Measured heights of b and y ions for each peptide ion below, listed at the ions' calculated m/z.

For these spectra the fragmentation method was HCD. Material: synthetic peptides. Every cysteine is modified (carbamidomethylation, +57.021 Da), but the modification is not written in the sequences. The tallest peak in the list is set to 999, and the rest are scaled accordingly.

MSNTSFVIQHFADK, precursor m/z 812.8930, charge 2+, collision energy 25
147.1128 143 y1
262.1397 285 y2
333.1227 143 b3
333.1768 285 y3
434.1704 285 b4
480.2453 285 y4
617.3042 428 y5
646.8353 143 y11²⁺
703.8568 428 y12²⁺
745.3628 571 y6
747.3728 428 y13²⁺
767.3392 143 b7
858.4468 999 y7
957.5153 714 y8
1104.5836 714 y9
1145.5408 143 b10
1191.6157 714 y10
1292.6633 285 y11

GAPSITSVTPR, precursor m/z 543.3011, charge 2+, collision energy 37
129.0659 40 b2
175.1190 40 y1
226.1186 30 b3
272.1717 100 y2
280.1635 160 y5²⁺
313.1506 30 b4
373.2194 90 y3
472.2878 110 y4
479.2718 110 y9²⁺
559.3198 380 y5
660.3675 999 y6
773.4516 370 y7
860.4836 569 y8
957.5364 90 y9

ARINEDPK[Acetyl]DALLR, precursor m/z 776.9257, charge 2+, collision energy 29
175.1190 130 y1
228.1455 20 b2
427.7584 20 y7²⁺
472.3242 380 y4
541.2673 30 b9²⁺
576.7858 60 b10²⁺
584.3151 70 b5
699.3420 999 b6
854.5094 949 y7
966.5003 10 b8
969.5364 90 y8
1081.5272 320 b9
1098.5790 10 y9
1152.5643 20 b10
1212.6219 50 y10
1265.6484 60 b11
1325.7059 50 y11
1378.7325 70 b12

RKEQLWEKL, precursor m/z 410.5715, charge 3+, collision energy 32
132.1019 779 y1
260.1969 999 y2
285.2033 160 b2
328.1979 80 b5²⁺
389.2395 270 y3
414.2459 310 b3
421.2376 170 b6²⁺
485.7589 300 b7²⁺
542.3045 549 b4
575.3188 310 y4
655.3886 539 b5
841.4679 410 b6
970.5105 380 b7

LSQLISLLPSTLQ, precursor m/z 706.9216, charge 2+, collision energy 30
147.0764 559 y1
201.1234 40 b2
260.1605 190 y2
329.1819 260 b3
361.2082 40 y3
442.2660 270 b4
448.2402 30 y4
545.2930 999 y5
555.3501 140 b5
642.3821 100 b6
658.3770 340 y6
755.4662 170 b7
858.4931 30 y8
868.5502 110 b8

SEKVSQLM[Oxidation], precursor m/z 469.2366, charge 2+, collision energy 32
166.0532 999 y1
217.0819 110 b2
279.1373 360 y2
345.1768 80 b3
444.2453 210 b4
494.2279 50 y4
531.2773 60 b5
659.3359 190 b6
721.3913 180 y6
772.4199 90 b7

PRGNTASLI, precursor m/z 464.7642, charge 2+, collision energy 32
132.1019 373 y1
245.1860 213 y2
254.1611 53 b2
263.6403 53 b5²⁺
299.1588 67 b6²⁺
342.6748 107 b7²⁺
425.2256 53 b4
526.2732 146 b5
597.3104 320 b6
684.3423 999 b7
797.4265 466 b8

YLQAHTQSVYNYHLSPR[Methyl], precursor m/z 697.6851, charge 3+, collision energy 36
189.1346 340 y1
277.1547 270 b2
286.1874 270 y2
312.1848 420 y5²⁺
373.2194 569 y3
393.7165 50 y6²⁺
405.2133 190 b3
450.7379 40 y7²⁺
486.3035 999 y4
532.2696 110 y8²⁺
613.3093 130 b5
623.3624 839 y5
625.3198 40 y10²⁺
653.3148 40 b11²⁺
689.3491 50 y11²⁺
714.3569 100 b6
739.8730 100 y12²⁺
786.4257 300 y6
808.4024 130 y13²⁺
842.4155 100 b7
843.9210 30 y14²⁺
900.4686 400 y7
929.4476 140 b8
1028.5160 130 b9
1063.5320 380 y8
1162.6003 50 y9
1191.5793 50 b10
1249.6324 230 y10
1305.6222 40 b11
1377.6909 120 y11
1468.6855 40 b12
1478.7386 100 y12

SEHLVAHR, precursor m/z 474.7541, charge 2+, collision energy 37
175.1190 480 y1
217.0819 40 b2
312.1779 90 y2
354.1408 549 b3
366.7168 350 y6²⁺
383.2150 360 y3
431.2381 10 y7²⁺
467.2249 110 b4
482.2834 999 y4
566.2933 40 b5
595.3674 989 y5
637.3304 20 b6
732.4264 210 y6

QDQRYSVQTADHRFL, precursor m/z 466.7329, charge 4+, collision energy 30
132.1019 186 y1
244.0928 81 b2
279.1703 23 y2
286.6688 325 y4²⁺
344.1823 163 y5²⁺
372.1514 163 b3
379.7008 174 y6²⁺
430.2247 383 y7²⁺
435.2714 197 y3
439.2118 70 b7²⁺
494.2540 360 y8²⁺
498.2600 93 y12³⁺
503.2411 35 b8²⁺
540.9462 314 y13³⁺
543.7881 209 y9²⁺
572.3303 999 y4
579.2885 151 y14³⁺
587.3042 163 y10²⁺
687.3573 500 y5
758.3944 488 y6
859.4421 407 y7
877.4163 58 b7
987.5007 93 y8

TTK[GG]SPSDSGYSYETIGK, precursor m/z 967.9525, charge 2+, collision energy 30
147.1128 60 y1
204.1343 220 y2
317.2183 100 y3
418.2660 160 y4
445.2405 370 b3
532.2725 310 b4
547.3086 100 y5
702.3199 120 y13²⁺
710.3719 60 y6
745.8359 60 y14²⁺
797.4039 180 y7
831.3843 70 b7
866.9048 190 y15²⁺
1017.4888 150 y9
1104.5208 270 y10
1306.5797 100 y12
1403.6326 999 y13
1490.6646 519 y14

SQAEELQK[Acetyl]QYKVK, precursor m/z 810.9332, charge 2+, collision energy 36
147.1128 150 y1
216.0979 999 b2
246.1812 200 y2
287.1350 380 b3
374.2762 160 y3
416.1776 110 b4
537.3395 210 y4
545.2202 50 b5
658.3043 20 b6
665.3981 140 y5
703.3879 80 y11²⁺
835.5036 260 y6
956.4683 20 b8
963.5622 180 y7
1076.6462 250 y8
1205.6888 150 y9
1334.7314 140 y10
1405.7686 200 y11

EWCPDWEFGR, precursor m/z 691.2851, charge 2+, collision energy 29
175.1190 110 y1
232.1404 60 y2
316.1292 110 b2
379.2088 110 y3
405.1825 10 y6²⁺
453.7089 130 y7²⁺
476.1598 70 b3
508.2514 100 y4
533.7242 170 y8²⁺
694.3307 240 y5
809.3577 80 y6
906.4105 999 y7
1066.4410 280 y8